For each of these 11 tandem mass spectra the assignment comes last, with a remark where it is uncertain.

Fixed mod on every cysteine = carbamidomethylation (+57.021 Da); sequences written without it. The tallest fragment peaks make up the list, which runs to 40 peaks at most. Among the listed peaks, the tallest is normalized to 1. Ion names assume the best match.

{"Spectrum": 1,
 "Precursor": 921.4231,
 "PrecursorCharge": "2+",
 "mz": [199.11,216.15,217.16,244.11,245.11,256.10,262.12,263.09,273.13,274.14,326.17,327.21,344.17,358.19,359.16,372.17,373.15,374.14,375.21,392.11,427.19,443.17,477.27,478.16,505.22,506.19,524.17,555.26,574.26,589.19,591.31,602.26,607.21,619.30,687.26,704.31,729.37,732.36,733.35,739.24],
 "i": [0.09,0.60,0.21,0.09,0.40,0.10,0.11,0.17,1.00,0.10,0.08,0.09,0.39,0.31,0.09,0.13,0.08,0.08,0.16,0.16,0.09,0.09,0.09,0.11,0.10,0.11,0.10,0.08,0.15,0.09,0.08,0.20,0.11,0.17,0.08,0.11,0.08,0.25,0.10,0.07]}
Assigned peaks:
| m/z | ion |
|---|---|
| 262.12 | y2 |
| 524.17 | y4 |
| 739.24 | y6 |
| 216.15 | b2 |
| 273.13 | b3 |
| 372.17 | b4 |
| 729.37 | b7 |
| 244.11 | y2-H2O |
| 506.19 | y4-H2O |
| 199.11 | b2-NH3 |
| 256.10 | b3-NH3 |
| 245.11 | a3 |
| 344.17 | a4 |
Peptide candidates: {"SQGVPFIFNLSQM[Oxidation]DEN": "fairly high, 90%"}
Elemental formula: C80H120N20O28S
Mass error: +0.8 ppm
Backbone bonds with an ion: 7 of 15
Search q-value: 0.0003

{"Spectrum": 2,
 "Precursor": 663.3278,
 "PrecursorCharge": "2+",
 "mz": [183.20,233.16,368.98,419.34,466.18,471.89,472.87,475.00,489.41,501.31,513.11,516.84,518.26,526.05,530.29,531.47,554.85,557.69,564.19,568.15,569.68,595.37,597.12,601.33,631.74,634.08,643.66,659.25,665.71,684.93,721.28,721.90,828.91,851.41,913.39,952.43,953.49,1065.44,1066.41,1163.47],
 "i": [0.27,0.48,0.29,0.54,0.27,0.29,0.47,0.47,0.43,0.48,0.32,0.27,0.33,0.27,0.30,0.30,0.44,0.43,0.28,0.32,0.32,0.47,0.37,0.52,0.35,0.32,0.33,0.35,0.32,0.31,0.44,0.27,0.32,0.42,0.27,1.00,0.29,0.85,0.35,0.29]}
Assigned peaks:
| m/z | ion |
|---|---|
| 466.18 | y3 |
| 851.41 | y6 |
| 952.43 | y7 |
| 1065.44 | y8 |
| 475.00 | b4 |
| 233.16 | a2 |
| 953.49 | y7 isotope |
| 1066.41 | y8 isotope |
Peptide candidates: {"YPITQEQYQR": "fairly high, 90%"}
Elemental formula: C59H88N16O19
Mass error: -0.1 ppm
Backbone bonds with an ion: 4 of 9
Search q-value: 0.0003

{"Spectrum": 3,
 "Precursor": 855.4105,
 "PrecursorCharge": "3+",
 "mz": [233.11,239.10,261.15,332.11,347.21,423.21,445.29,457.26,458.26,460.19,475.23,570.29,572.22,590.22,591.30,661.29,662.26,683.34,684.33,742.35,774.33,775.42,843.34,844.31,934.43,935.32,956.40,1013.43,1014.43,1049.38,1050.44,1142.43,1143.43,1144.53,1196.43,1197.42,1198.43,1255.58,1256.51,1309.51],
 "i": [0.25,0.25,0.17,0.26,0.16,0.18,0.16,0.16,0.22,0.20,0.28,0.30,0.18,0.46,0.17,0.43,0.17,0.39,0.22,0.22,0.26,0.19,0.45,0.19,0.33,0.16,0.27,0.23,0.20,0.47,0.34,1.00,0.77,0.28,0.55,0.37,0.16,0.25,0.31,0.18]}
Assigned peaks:
| m/z | ion |
|---|---|
| 347.21 | y3 |
| 475.23 | y4 |
| 590.22 | y5 |
| 661.29 | y6 |
| 774.33 | y7 |
| 934.43 | y8 |
| 1049.38 | y9 |
| 1196.43 | y10 |
| 1309.51 | y11 |
| 239.10 | b2 |
| 570.29 | b5 |
| 683.34 | b6 |
| 843.34 | b7 |
| 956.40 | b8 |
| 1013.43 | b9 |
| 1142.43 | b10 |
| 1255.58 | b11 |
| 457.26 | y4-H2O |
| 458.26 | y4-NH3 |
| 572.22 | y5-H2O or b10++ |
| 591.30 | y5 isotope |
| 662.26 | y6 isotope |
| 684.33 | b6 isotope |
| 844.31 | b7 isotope |
| 935.32 | y8 isotope |
| 1050.44 | y9 isotope |
| 1143.43 | b10 isotope |
| 1197.42 | y10 isotope |
Peptide candidates: {"THPYAICLGEILFDCLADQAEK": "high, 99%"}
Elemental formula: C113H174N28O36S2
Mass error: +0.4 ppm
Backbone bonds with an ion: 16 of 21
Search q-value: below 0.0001

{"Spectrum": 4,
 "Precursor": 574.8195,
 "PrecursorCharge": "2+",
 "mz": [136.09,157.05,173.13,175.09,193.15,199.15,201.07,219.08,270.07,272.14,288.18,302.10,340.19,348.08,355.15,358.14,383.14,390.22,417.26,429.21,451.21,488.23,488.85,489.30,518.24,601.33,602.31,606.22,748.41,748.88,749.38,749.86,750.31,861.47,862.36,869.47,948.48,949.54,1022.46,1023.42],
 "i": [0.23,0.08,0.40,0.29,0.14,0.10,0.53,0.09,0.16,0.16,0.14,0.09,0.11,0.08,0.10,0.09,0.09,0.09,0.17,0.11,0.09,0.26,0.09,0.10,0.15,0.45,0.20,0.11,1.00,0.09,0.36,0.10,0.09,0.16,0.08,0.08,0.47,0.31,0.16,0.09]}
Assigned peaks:
| m/z | ion |
|---|---|
| 175.09 | y1 |
| 417.26 | y3 |
| 488.23 | y4 |
| 601.33 | y5 |
| 748.41 | y6 |
| 861.47 | y7 |
| 948.48 | y8 |
| 201.07 | b2 |
| 288.18 | b3 |
| 157.05 | y1-H2O |
| 270.07 | b3-H2O |
| 383.14 | b4-H2O |
| 173.13 | a2 |
| 602.31 | y5 isotope |
| 862.36 | y7 isotope |
| 949.54 | y8 isotope |
Peptide candidates: {"AESLFLALER": "high, 99%"}
Elemental formula: C52H85N13O16
Mass error: +0.6 ppm
Backbone bonds with an ion: 7 of 9
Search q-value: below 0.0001

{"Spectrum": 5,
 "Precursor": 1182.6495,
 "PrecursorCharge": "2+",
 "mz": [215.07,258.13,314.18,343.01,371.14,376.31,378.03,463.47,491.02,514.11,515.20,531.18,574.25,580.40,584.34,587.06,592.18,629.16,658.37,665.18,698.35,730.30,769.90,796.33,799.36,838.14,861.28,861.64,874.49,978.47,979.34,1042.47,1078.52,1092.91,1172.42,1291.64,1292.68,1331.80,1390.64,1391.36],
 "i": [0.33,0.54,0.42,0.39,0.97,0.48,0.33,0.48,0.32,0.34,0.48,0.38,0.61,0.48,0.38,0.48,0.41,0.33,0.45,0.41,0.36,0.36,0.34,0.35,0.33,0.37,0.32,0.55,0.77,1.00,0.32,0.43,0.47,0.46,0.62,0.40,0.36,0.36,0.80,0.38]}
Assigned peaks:
| m/z | ion |
|---|---|
| 978.47 | y9 |
| 1291.64 | y12 |
| 1390.64 | y13 |
| 258.13 | b3 |
| 371.14 | b4 |
| 861.28 | b8 |
| 979.34 | y9 isotope |
| 1292.68 | y12 isotope |
Peptide candidates: {"SGILIFDDLVTLVSQVTDSTLK": "fairly high, 90%"}
Elemental formula: C106H178N24O36
Mass error: +0.4 ppm
Backbone bonds with an ion: 6 of 21
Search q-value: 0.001

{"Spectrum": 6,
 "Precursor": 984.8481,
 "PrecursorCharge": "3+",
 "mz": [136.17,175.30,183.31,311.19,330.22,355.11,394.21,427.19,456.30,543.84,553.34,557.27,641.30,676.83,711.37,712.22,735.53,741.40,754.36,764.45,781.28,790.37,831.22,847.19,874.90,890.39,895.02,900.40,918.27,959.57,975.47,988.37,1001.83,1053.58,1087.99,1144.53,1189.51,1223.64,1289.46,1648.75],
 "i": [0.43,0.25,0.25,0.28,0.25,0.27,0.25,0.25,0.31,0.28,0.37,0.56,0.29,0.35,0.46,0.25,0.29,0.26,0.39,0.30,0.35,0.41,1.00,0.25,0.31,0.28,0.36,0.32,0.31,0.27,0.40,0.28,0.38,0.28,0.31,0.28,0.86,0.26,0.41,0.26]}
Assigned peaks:
| m/z | ion |
|---|---|
| 1144.53 | y10 |
| 874.90 | y15++ |
| 918.27 | y16++ |
| 790.37 | b7 |
| 831.22 | b15++ |
| 1289.46 | b23++ |
| 711.37 | y6-NH3 |
| 311.19 | b3-NH3 |
| 712.22 | y6-NH3 isotope |
Peptide candidates: {"EVVMTETLSKSLETIFGMEVKQPEVK": "low, 50%", "another sequence or form": "low, 50%"}

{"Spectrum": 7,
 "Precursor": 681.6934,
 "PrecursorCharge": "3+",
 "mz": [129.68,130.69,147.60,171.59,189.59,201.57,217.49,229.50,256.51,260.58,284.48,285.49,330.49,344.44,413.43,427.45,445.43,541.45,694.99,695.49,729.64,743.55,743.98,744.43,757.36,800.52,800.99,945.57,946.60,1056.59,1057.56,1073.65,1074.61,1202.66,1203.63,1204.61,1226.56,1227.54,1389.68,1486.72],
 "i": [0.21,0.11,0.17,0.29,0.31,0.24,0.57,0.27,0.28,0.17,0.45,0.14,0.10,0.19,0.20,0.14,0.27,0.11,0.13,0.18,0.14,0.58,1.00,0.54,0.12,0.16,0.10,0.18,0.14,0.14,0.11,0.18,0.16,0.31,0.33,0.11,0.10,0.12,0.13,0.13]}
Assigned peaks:
| m/z | ion |
|---|---|
| 260.58 | y2 |
| 729.64 | y6 |
| 945.57 | y8 |
| 1073.65 | y9 |
| 1202.66 | y10 |
| 694.99 | y11++ |
| 743.55 | y12++ |
| 217.49 | b2 |
| 330.49 | b3 |
| 445.43 | b4 |
| 427.45 | b4-H2O |
| 946.60 | y8 isotope |
Peptide candidates: {"TDLDLPWEQTDKVELLK": "high, 99%"}
Elemental formula: C92H147N21O31
Mass error: +0.6 ppm
Backbone bonds with an ion: 10 of 16
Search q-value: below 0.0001

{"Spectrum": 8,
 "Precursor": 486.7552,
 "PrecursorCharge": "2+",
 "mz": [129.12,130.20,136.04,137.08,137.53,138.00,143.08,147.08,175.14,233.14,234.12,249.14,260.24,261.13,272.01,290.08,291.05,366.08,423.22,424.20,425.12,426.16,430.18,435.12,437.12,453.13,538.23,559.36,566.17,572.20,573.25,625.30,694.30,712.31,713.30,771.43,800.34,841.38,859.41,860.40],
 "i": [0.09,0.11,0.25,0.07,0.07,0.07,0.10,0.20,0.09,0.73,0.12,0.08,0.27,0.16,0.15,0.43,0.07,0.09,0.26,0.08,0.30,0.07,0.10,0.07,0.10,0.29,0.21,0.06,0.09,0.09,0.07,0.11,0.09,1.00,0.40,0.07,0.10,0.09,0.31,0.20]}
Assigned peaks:
| m/z | ion |
|---|---|
| 147.08 | y1 |
| 260.24 | y2 |
| 423.22 | y3 |
| 538.23 | y4 |
| 625.30 | y5 |
| 712.31 | y6 |
| 859.41 | y7 |
| 430.18 | y7++ |
| 261.13 | b2 |
| 435.12 | b4 |
| 129.12 | y1-H2O |
| 694.30 | y6-H2O |
| 841.38 | y7-H2O |
| 233.14 | a2 |
| 136.04 | imm. Y |
| 424.20 | y3 isotope |
| 860.40 | y7 isotope |
Peptide candidates: {"LFSSDYLK": "high, 99%"}
Elemental formula: C46H69N9O14
Mass error: -0.6 ppm
Backbone bonds with an ion: 7 of 7
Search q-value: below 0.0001

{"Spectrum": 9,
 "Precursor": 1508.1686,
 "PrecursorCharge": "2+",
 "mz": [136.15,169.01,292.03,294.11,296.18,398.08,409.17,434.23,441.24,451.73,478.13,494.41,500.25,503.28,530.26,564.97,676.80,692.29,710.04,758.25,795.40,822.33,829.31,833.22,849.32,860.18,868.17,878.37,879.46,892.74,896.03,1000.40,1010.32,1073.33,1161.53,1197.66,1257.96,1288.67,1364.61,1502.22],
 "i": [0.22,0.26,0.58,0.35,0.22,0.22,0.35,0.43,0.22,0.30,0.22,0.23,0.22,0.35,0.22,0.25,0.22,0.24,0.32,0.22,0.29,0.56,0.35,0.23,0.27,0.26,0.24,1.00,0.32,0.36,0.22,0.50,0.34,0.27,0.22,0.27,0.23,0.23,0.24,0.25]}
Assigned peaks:
| m/z | ion |
|---|---|
| 434.23 | y4 |
| 692.29 | y7 |
| 878.37 | y9 |
| 795.40 | b6 |
| 530.26 | y5-H2O |
| 1364.61 | y13-NH3 |
| 494.41 | a4 |
| 136.15 | imm. Y |
| 879.46 | y9 isotope |
Peptide candidates: {"ETYQWSEPTNPDWEFNLSVSGNTGEK": "low, 60%", "another sequence or form": "low, 40%"}

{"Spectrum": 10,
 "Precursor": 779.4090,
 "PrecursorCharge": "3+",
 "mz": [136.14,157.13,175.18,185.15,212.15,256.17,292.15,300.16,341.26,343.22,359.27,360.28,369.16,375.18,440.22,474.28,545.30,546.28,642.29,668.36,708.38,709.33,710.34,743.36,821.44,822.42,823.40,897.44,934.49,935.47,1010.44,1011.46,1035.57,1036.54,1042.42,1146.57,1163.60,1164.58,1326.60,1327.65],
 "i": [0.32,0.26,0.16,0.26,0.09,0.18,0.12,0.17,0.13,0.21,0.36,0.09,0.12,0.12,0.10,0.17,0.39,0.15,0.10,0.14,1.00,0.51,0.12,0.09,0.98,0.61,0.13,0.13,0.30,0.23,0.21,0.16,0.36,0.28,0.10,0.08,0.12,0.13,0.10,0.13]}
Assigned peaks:
| m/z | ion |
|---|---|
| 175.18 | y1 |
| 359.27 | y3 |
| 474.28 | y4 |
| 545.30 | y5 |
| 708.38 | y6 |
| 821.44 | y7 |
| 934.49 | y8 |
| 1035.57 | y9 |
| 1163.60 | y10 |
| 1326.60 | y11 |
| 185.15 | b2 |
| 256.17 | b3 |
| 343.22 | b4 |
| 440.22 | b5 |
| 642.29 | b7 |
| 897.44 | b10 |
| 1010.44 | b11 |
| 341.26 | y3-H2O |
| 1146.57 | y10-NH3 |
| 157.13 | a2 or y1-H2O |
| 136.14 | imm. Y |
| 360.28 | y3 isotope |
| 546.28 | y5 isotope |
| 709.33 | y6 isotope |
| 822.42 | y7 isotope |
| 1011.46 | b11 isotope |
| 1036.54 | y9 isotope |
Peptide candidates: {"AIASPSDPTGIYQTLLYADALR": "high, 99%"}
Elemental formula: C105H166N26O34
Mass error: -0.3 ppm
Backbone bonds with an ion: 16 of 21
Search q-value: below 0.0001

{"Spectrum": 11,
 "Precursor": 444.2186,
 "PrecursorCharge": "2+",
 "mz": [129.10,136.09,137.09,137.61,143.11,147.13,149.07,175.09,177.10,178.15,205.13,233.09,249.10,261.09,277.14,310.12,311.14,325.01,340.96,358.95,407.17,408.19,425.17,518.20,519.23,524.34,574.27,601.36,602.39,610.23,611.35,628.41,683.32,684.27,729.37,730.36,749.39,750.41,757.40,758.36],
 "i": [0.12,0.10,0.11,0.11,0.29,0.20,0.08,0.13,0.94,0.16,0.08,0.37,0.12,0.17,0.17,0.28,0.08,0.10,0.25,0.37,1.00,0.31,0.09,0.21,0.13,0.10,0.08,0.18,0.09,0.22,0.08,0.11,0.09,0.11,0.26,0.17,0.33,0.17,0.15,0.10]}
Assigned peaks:
| m/z | ion |
|---|---|
| 147.13 | y1 |
| 310.12 | y2 |
| 407.17 | y3 |
| 683.32 | y5 |
| 205.13 | b2 |
| 129.10 | y1-H2O |
| 518.20 | y4-H2O |
| 177.10 | a2 |
| 136.09 | imm. Y |
| 408.19 | y3 isotope |
Peptide candidates: {"GFFEPYK": "high, 98%"}
Elemental formula: C45H58N8O11
Mass error: +0.2 ppm
Backbone bonds with an ion: 4 of 6
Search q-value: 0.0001

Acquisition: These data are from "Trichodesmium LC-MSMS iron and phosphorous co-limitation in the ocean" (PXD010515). This one is from Trichodesmium erythraeum IMS101. Experimental condition: strain: IMS101. Protease for the digest: trypsin. Tandem mass spectra were obtained on Orbitrap Fusion. Expect fragment mass errors of up to 0.5 m/z.